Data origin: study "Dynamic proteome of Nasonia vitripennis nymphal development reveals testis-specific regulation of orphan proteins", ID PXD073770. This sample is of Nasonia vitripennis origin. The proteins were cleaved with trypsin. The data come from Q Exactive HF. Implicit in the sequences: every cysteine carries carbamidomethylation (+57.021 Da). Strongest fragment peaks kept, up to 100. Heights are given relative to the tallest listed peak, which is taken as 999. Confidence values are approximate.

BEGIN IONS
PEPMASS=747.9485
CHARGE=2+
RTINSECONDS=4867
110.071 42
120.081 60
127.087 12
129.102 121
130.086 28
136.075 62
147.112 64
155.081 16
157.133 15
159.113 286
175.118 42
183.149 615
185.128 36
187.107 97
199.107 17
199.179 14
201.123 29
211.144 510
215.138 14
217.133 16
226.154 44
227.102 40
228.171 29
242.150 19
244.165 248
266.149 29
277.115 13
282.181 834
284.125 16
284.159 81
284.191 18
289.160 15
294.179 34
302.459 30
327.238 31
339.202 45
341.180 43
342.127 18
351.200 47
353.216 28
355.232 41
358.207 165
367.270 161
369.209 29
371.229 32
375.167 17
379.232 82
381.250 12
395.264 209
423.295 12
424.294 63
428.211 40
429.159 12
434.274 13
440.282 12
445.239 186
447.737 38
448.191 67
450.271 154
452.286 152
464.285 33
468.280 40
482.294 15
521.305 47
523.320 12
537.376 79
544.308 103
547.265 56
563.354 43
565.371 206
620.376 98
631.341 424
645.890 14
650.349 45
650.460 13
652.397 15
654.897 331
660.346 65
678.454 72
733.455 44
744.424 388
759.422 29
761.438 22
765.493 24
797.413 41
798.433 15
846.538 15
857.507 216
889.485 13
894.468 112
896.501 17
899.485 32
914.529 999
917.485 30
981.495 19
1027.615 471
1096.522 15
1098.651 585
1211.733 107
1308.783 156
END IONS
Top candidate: SVPLALGLISVSNPK (0.99)
PTMs: none; Chemical formula: C68H119N17O20; Matched intensity: 82%; Bond coverage: 13 of 14; Measured neutral mass: 1493.882 Da; Order not shown by the fragments: S1-V2
Fragment matches:
ion	m/z
y9	914.529
internal PLA	282.181
internal PL-CO	183.149
y11	1098.651
internal PL	211.144
y10	1027.615
y6	631.341
y7	744.424
y13 2+	654.897
a2	159.113
y2	244.165
y8	857.507
internal PLAL	395.264
internal PLALGL	565.371
y4	445.239
y3	358.207
y13	1308.783
b5-H2O	450.271
internal PLALG	452.286
y1-H2O	129.102
y12	1211.733
y5	544.308
b7-H2O	620.376
b2	187.107
b4-H2O	379.232
b3	284.159
y1	147.112
b8-H2O	733.455
y2-H2O	226.154
y3-NH3	341.180
b6-H2O	563.354
internal LALG	355.232
y4-NH3	428.211
b5	468.280
internal LA	185.128
internal GLIS	371.229
b3-H2O	266.149
internal IS	201.123
y1-NH3	130.086
internal ALG	242.150
b9-H2O	846.538
internal LA-CO	157.133
y13-H2O 2+	645.890
a5	440.282
internal VPLA	381.250
Further peaks fit a co-eluting peptide: YFHVIVTGPEDSPFEGGLFK [z=3] - y2 294.179, y4 464.285, y5 521.305, b4 547.265, y6 650.349, b5 660.346, b6 759.422, y7 797.413, y8 894.468, b8 917.485, y9 981.495, y10 1096.522